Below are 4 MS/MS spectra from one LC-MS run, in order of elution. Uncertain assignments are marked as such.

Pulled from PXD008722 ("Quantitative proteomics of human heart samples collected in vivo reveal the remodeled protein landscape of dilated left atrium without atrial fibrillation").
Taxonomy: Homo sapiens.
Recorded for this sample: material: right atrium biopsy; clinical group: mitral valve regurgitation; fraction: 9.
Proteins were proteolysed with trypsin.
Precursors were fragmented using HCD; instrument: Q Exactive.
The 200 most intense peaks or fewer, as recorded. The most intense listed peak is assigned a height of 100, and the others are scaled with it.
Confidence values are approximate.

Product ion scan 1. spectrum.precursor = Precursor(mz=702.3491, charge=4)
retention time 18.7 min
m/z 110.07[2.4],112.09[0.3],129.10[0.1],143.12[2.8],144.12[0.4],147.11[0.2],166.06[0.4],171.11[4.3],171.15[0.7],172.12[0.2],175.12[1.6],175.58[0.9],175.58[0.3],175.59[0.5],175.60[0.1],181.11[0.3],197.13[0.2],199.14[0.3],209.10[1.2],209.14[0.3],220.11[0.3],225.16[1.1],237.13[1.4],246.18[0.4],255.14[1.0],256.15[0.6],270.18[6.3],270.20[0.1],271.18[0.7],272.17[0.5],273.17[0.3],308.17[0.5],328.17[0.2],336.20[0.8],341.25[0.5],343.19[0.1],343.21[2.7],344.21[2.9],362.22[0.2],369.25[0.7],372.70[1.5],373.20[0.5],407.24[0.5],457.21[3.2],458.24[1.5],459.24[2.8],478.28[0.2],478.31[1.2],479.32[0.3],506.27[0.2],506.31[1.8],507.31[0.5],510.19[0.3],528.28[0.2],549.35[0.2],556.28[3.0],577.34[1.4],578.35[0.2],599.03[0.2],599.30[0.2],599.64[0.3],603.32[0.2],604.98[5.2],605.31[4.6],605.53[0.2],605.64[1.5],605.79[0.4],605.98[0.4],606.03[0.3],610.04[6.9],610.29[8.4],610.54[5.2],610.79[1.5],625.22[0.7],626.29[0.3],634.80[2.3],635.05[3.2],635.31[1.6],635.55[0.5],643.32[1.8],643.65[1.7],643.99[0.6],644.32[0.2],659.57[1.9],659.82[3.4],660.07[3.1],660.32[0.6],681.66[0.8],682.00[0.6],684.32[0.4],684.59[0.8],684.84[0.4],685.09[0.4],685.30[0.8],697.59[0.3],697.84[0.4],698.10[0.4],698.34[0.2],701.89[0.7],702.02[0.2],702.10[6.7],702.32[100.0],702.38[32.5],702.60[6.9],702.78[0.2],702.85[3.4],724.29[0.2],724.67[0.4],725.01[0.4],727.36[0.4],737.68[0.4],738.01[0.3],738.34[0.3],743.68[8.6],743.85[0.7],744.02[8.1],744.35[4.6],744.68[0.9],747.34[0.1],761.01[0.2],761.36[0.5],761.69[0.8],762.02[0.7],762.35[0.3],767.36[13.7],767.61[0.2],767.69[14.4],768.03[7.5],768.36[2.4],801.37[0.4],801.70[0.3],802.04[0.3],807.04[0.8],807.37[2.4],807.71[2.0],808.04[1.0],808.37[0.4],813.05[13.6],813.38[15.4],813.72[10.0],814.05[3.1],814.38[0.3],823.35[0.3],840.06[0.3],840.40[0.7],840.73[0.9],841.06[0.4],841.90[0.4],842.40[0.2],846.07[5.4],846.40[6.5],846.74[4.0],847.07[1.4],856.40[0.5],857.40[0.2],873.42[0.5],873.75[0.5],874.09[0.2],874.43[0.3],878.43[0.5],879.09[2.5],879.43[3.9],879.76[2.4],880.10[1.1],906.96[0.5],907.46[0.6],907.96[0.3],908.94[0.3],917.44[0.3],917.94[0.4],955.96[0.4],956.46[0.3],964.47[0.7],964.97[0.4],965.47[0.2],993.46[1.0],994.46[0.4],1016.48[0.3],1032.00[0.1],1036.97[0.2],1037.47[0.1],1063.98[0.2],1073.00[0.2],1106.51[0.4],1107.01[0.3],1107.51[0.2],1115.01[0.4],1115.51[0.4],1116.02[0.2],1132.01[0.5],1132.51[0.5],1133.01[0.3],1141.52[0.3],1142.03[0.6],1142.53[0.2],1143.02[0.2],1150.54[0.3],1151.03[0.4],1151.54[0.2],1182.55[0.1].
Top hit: no reliable match

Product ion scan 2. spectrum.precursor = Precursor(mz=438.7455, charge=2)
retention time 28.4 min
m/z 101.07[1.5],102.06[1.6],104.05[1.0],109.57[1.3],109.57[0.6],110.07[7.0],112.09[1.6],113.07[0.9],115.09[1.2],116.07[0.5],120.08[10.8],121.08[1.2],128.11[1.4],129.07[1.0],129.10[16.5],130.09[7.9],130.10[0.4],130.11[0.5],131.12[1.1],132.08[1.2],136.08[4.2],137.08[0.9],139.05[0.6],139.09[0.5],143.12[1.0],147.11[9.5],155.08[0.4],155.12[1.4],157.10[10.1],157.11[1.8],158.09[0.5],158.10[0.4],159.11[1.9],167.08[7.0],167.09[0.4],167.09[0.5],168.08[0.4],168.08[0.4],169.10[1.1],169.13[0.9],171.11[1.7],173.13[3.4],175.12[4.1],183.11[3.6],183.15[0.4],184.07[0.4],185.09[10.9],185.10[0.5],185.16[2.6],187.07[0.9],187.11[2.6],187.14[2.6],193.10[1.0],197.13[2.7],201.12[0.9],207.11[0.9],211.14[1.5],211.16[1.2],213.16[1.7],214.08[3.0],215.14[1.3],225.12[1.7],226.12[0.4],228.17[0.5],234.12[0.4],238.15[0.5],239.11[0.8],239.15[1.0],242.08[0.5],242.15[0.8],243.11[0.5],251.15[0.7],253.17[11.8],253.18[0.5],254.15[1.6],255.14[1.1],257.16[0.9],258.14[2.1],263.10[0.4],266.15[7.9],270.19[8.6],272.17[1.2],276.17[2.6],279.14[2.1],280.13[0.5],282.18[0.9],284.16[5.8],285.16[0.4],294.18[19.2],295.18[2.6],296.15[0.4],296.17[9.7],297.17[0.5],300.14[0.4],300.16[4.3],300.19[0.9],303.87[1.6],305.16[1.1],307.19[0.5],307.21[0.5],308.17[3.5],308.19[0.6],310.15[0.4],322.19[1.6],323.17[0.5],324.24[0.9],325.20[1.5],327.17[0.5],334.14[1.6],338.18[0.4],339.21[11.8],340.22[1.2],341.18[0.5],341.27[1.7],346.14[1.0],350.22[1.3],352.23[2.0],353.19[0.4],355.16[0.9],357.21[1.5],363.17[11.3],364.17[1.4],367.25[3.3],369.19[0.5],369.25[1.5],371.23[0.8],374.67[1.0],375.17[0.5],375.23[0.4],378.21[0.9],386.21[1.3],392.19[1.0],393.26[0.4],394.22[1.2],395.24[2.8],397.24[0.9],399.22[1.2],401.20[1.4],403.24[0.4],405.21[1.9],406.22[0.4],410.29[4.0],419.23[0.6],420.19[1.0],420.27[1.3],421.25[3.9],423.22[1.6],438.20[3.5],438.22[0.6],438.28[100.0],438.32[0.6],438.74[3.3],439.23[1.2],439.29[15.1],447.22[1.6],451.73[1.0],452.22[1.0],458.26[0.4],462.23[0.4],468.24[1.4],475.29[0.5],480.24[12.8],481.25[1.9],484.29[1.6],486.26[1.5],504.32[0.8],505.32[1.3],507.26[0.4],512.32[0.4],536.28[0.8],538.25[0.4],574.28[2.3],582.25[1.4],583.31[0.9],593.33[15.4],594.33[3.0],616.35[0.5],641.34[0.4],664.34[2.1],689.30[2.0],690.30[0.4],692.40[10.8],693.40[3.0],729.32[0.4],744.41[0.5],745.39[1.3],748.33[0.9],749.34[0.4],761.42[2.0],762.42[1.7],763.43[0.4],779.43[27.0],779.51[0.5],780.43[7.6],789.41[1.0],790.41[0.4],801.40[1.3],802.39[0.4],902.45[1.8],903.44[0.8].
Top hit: no reliable match

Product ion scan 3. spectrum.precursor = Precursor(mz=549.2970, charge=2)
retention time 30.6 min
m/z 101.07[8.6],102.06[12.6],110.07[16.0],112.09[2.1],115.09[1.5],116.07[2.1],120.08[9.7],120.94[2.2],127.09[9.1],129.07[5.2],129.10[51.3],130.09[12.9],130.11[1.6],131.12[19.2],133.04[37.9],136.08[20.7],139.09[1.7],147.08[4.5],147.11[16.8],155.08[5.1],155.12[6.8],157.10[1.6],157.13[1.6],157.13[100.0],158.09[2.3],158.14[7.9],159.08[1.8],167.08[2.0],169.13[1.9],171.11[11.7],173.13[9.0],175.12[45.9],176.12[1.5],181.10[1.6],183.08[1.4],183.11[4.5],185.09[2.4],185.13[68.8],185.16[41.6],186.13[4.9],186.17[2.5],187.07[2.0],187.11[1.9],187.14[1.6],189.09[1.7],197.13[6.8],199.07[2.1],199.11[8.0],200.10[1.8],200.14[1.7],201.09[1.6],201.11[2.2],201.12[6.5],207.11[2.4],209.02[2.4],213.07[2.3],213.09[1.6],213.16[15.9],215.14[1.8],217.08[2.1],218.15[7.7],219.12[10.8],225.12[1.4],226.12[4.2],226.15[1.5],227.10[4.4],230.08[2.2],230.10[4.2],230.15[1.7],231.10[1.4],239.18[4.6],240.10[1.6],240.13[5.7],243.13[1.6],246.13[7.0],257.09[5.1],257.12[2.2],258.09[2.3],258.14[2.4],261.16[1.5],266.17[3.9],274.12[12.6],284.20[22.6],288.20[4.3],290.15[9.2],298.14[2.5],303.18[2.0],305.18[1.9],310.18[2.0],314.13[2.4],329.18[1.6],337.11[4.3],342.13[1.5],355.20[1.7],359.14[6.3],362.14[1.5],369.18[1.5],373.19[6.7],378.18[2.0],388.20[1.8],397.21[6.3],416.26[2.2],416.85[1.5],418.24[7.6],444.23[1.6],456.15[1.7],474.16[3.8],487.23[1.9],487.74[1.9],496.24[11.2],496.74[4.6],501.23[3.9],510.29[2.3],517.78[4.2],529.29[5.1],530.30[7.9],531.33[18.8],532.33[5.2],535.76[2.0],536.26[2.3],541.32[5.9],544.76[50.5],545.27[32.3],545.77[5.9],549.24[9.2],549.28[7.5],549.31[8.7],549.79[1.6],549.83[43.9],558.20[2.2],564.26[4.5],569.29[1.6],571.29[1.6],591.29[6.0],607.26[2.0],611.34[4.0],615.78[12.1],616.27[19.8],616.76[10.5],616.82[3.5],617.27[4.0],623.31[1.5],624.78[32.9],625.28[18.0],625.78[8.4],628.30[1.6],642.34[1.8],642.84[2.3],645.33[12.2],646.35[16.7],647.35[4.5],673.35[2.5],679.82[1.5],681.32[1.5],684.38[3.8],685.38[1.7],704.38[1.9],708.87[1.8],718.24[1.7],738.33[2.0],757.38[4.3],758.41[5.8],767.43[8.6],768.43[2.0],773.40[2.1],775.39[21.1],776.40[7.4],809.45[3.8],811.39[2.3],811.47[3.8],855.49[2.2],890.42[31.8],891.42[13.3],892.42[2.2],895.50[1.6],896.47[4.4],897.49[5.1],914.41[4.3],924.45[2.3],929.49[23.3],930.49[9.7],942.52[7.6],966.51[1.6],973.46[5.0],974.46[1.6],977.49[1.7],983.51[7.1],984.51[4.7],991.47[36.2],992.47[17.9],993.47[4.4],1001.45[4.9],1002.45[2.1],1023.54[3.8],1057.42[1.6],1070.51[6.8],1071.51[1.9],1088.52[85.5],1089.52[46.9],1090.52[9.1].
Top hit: no confident match
Several fragments fit a peptide of similar m/z: AIVIC(cam)PTDEDLKDR, 3+, precursor 548.95. Ions: y1 175.12, b2 185.13, b3 284.20, y2 290.15, y3 418.24, y4 531.33, y5 646.35, y6 775.39, y7 890.42, y8 991.47, y9 1088.52

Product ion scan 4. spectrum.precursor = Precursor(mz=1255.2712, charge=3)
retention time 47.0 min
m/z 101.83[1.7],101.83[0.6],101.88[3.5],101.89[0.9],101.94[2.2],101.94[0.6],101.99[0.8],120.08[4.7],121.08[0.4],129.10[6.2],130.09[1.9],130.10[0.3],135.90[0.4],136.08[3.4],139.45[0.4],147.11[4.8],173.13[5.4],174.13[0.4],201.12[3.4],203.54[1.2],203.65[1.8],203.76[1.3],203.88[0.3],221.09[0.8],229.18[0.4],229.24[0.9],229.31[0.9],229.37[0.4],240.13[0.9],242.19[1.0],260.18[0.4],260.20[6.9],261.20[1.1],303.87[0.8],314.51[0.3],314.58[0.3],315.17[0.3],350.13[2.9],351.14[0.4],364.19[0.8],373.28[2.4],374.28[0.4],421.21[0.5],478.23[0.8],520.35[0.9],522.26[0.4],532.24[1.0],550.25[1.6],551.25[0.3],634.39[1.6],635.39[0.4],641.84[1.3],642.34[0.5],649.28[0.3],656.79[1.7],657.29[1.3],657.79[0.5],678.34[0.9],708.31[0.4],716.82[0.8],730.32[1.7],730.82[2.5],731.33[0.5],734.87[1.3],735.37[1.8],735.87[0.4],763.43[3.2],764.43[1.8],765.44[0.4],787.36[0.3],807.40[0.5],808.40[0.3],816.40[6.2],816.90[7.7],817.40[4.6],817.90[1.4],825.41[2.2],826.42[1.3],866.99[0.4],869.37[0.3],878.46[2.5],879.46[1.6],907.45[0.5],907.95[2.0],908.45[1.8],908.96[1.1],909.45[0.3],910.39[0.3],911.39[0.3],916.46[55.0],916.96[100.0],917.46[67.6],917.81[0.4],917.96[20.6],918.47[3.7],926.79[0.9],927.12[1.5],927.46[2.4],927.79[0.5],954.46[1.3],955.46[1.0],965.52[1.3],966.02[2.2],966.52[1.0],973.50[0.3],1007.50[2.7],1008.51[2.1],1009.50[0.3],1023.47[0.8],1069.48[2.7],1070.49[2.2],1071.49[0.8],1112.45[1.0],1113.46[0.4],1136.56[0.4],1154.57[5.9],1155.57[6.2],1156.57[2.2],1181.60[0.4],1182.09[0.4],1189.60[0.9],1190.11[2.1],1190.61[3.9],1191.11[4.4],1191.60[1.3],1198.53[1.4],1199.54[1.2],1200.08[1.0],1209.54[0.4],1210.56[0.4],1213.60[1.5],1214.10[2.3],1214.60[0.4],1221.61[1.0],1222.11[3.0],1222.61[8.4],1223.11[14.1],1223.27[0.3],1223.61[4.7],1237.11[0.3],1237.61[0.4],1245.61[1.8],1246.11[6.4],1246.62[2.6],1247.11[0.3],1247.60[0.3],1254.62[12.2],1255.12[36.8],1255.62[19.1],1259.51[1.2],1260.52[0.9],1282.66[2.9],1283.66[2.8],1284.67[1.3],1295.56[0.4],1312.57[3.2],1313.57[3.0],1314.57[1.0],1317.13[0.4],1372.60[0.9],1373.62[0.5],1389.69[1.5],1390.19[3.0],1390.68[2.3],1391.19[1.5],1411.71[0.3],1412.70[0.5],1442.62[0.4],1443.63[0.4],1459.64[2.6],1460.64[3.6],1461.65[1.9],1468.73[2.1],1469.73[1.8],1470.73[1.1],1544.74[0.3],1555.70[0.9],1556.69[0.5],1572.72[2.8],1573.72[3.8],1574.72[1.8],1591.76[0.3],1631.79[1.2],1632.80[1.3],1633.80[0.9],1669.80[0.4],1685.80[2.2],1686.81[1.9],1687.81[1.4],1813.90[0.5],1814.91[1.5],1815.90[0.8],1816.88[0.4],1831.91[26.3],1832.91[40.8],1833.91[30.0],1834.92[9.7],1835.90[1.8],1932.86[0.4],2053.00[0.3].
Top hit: not identified